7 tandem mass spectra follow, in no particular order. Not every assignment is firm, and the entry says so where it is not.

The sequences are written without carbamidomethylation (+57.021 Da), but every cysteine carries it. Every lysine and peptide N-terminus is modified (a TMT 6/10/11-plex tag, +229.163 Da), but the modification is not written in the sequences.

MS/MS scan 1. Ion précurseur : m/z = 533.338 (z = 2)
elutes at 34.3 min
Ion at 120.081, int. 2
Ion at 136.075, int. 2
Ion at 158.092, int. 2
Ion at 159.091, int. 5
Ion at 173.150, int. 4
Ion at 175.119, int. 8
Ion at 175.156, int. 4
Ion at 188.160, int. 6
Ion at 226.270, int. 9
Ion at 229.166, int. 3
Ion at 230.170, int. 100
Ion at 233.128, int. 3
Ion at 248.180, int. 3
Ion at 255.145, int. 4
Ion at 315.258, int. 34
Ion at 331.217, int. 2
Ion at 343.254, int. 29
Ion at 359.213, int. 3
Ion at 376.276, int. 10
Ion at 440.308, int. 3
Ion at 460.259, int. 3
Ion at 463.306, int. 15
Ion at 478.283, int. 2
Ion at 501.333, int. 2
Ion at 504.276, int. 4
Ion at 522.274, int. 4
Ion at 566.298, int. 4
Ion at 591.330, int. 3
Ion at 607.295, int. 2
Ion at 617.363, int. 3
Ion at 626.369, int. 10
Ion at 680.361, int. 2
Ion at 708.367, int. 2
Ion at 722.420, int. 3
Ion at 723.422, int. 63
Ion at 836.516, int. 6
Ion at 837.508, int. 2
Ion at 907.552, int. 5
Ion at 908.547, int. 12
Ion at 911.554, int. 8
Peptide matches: no peptide assigned
Measured neutral mass: 1064.661 Da

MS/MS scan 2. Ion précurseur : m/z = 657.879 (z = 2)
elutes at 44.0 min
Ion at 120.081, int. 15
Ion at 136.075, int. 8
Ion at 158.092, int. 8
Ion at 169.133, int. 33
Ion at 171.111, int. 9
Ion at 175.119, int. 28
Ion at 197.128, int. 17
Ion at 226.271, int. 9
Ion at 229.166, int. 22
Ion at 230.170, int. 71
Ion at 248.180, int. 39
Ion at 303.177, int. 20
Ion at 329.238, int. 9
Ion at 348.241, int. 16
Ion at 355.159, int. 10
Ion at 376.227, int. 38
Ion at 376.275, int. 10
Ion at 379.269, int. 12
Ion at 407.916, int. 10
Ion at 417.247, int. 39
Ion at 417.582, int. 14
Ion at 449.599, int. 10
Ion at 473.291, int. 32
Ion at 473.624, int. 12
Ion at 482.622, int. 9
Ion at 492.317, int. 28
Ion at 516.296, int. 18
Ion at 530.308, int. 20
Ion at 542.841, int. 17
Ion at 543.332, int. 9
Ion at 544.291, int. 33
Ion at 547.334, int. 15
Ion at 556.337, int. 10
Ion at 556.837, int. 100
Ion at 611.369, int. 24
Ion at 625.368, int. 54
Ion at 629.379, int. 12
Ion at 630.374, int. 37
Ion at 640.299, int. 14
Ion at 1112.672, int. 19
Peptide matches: no reliable match
Measured neutral mass: 1313.743 Da

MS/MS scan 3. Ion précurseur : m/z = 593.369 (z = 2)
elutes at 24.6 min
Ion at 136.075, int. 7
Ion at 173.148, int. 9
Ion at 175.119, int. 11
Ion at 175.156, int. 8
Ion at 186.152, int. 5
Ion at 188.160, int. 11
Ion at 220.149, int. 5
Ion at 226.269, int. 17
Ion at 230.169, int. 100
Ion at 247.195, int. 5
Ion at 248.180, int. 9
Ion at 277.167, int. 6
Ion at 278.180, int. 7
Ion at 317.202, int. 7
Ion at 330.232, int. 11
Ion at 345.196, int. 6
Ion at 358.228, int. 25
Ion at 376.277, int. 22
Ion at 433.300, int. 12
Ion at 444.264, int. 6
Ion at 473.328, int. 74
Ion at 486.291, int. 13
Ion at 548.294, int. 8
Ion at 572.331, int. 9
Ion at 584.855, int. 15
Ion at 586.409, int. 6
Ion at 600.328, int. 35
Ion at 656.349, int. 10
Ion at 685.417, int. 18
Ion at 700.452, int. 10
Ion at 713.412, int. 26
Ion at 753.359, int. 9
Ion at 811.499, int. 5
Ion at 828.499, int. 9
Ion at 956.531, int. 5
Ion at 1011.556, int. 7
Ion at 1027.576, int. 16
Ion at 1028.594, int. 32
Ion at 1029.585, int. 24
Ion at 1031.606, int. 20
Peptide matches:
1. AGQGGLPK (70%)
Measured neutral mass: 1184.723 Da
Assigned peaks: {"intact tag": 230.17, "y2": 473.33, "b5": 600.33, "b6": 713.41, "b2": 358.23, "y1": 376.28, "a6": 685.42, "p-NH3(2+)": 584.86, "b3": 486.29, "a2": 330.23, "y5": 700.45, "y6": 828.50, "a5": 572.33, "y3": 586.41}

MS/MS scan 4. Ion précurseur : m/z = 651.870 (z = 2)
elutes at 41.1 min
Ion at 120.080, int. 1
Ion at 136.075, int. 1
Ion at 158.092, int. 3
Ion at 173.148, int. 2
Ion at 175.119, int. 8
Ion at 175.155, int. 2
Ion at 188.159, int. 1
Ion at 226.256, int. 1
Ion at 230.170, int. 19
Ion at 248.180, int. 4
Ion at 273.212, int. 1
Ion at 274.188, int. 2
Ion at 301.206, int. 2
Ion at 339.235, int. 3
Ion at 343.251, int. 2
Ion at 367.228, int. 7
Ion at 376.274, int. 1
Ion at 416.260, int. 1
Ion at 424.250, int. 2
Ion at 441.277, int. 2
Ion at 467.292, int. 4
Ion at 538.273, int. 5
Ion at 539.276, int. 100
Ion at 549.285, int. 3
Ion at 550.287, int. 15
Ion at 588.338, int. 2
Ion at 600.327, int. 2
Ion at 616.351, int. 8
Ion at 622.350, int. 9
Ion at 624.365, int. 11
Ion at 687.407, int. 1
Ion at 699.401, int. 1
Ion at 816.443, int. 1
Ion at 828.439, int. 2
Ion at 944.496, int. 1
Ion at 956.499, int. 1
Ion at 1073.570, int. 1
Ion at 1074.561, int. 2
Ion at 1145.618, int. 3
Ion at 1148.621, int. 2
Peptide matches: none found
Measured neutral mass: 1301.725 Da

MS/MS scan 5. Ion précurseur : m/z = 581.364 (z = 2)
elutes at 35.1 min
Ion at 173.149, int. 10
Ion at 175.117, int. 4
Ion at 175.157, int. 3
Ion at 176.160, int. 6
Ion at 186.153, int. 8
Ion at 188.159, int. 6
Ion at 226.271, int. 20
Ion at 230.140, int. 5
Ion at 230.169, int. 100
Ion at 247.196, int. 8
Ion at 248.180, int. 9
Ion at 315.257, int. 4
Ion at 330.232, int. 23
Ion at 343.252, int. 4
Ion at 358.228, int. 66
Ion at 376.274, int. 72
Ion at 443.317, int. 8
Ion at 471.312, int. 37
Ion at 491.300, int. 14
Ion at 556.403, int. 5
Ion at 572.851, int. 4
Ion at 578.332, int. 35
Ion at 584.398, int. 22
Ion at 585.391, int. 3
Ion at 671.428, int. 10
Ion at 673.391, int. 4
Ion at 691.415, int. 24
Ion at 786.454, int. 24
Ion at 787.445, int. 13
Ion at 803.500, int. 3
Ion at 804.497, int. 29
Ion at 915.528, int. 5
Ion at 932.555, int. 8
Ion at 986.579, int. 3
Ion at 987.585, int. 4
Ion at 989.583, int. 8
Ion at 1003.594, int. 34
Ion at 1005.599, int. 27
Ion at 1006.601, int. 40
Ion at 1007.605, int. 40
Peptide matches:
1. AGLLSDK (80%)
Measured neutral mass: 1160.713 Da
Assigned peaks: {"intact tag": 230.17, "y1": 376.27, "b2": 358.23, "b3": 471.31, "y3": 578.33, "y5": 804.50, "b6": 786.45, "y4": 691.42, "a2": 330.23, "b4": 584.40, "y2": 491.30, "b5": 671.43, "a3": 443.32, "a4": 556.40, "p-NH3(2+)": 572.85}

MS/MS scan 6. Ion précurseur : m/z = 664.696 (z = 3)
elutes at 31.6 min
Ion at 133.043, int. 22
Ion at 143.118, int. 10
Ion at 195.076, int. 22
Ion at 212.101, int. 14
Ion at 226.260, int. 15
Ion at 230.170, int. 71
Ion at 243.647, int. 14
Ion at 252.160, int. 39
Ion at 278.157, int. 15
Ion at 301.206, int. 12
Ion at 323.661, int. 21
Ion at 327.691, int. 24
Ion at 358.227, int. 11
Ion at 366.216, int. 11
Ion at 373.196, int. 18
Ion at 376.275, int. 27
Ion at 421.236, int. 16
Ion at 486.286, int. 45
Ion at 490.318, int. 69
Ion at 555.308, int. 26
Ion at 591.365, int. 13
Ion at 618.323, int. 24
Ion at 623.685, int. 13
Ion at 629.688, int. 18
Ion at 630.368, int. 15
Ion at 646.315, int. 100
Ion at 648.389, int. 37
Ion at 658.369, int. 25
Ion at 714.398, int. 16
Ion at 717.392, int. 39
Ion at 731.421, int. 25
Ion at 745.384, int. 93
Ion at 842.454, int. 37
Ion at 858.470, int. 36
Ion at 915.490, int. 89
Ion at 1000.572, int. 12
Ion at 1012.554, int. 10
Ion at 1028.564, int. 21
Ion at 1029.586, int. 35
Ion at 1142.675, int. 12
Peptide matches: unidentified
Measured neutral mass: 1991.066 Da

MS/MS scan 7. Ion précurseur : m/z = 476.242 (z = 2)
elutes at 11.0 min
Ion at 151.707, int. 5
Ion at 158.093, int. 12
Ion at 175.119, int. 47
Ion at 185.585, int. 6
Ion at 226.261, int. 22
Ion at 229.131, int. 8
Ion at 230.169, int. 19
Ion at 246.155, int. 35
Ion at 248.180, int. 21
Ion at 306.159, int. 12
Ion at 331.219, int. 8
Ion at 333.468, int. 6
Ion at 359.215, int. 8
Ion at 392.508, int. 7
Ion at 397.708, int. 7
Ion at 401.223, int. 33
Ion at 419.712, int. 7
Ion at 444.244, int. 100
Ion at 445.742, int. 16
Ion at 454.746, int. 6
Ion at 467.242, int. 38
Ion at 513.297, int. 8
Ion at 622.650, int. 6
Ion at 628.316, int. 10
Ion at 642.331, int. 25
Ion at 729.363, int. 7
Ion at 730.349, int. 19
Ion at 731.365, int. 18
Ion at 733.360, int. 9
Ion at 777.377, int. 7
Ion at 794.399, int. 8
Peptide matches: none found
Measured neutral mass: 950.469 Da

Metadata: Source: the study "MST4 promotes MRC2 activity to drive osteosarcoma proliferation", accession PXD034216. The origin of the sample is Homo sapiens. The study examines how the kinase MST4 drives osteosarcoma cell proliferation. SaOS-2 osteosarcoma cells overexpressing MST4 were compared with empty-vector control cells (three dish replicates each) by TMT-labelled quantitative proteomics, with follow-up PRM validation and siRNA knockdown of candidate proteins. Sample conditions: strain: SaOS-2; material: osteosarcoma cells; tmt mix: MST4 overexpression and empty vector control, three replicates each. Peptides were produced with trypsin as the protease. Spectra were acquired by HCD fragmentation; the instrument was Orbitrap Fusion.